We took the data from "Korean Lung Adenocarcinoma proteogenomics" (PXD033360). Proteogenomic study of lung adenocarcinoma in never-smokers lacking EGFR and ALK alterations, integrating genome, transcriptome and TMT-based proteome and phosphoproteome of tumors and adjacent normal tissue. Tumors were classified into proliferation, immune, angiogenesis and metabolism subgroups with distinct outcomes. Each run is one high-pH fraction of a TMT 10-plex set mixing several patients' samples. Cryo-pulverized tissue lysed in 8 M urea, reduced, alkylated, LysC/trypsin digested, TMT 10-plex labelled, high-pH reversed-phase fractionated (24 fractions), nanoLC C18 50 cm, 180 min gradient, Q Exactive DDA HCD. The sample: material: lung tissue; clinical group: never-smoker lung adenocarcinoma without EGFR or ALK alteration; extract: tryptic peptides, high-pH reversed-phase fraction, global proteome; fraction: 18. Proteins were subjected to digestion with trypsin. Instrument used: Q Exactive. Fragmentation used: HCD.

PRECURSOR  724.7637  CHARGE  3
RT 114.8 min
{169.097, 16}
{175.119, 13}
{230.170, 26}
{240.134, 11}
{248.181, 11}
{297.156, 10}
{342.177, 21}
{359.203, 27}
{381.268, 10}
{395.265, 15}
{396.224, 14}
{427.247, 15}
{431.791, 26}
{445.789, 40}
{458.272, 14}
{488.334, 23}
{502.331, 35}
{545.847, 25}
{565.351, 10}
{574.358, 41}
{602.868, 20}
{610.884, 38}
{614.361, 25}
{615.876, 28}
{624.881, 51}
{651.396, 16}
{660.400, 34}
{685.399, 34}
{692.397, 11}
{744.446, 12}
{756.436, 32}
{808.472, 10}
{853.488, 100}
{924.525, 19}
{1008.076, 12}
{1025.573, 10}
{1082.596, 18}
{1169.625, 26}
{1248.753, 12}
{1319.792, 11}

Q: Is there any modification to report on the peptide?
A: Affirmative: a TMT 6/10/11-plex tag on the N-terminus and a TMT 6/10/11-plex tag on K1.

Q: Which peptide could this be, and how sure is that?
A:
- [TMT6plex]-K[TMT6plex]TTTLSGTAPAAGVVPSR (0.99)

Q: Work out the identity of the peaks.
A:
853.488	y9
624.881	b8^2
574.358	b7^2
445.789	b4^2
502.331	b5^2
660.400	b9^2
685.399	y7
756.436	y8
615.876	b8-H2O^2
359.203	y3
1169.625	y13
230.170	tag ion
614.361	y6
545.847	b6^2
342.177	y3-NH3
924.525	y10
1082.596	y12
169.097	AP internal
651.396	b9-H2O^2
427.247	y9^2
395.265	b3^2
458.272	y4
396.224	PAAGV internal
175.119	y1
744.446	b11^2
1248.753	b8
240.134	APA internal
1319.792	b9
808.472	b13^2
297.156	PAAG internal
1025.573	y11
565.351	b7-H2O^2

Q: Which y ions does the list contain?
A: y1, y3, y4, y6, y7, y8, y9, y10, y11, y12 and y13.

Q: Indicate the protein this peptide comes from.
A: Microtubule-associated protein 4 (MAP4, P27816), residues 871 to 888.